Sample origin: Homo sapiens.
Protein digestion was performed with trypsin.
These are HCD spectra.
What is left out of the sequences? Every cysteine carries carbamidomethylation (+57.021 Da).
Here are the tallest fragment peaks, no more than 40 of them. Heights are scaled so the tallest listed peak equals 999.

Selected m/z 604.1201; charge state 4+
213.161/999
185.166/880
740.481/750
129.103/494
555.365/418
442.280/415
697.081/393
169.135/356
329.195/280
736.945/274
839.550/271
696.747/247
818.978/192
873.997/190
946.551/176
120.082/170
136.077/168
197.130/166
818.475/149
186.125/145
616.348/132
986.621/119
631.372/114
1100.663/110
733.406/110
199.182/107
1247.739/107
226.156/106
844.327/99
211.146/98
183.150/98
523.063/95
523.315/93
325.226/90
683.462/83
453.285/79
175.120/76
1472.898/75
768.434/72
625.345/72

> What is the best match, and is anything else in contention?
VLIPVKQYPKFNFVGKLLGPR (confidence 0.99)

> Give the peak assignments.
175.120,y1 +R
329.195,y3 +GP
442.280,y4 +L
555.365,y5 +L
683.462,y6 +K
740.481,y7 +G
839.550,y8 +V
986.621,y9 +F
1100.663,y10 +N
1247.739,y11 +F
736.945,y13^2 +PK
818.475,y14^2 +Y
946.551,y16^2 +KQ
631.372,y16^3
696.747,y18^3 +PV
213.161,b2 +VL
873.997,y15-NH3^2
185.166,a2
169.135,internal PV-CO
183.150,internal IP-CO
186.125,internal GK
197.130,internal PV
211.146,internal IP
226.156,internal PK
325.226,internal PVK
453.285,internal PVKQ
616.348,internal PVKQY
733.406,internal PKFNFV
120.082,imm(F)
136.077,imm(Y)
697.081,y18^3+i
818.978,y14^2+i

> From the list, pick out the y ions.
y1, y3, y4, y5, y6, y7, y8, y9, y10, y11, y13, y14, y16 and y18.

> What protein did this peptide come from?
KH domain-containing, RNA-binding, signal transduction-associated protein 2 (KHDRBS2, Q5VWX1), residues 64 to 84.

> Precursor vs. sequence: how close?
By calculation the m/z is 604.1175, which means an error of +4.3 ppm.

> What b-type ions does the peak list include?
b2.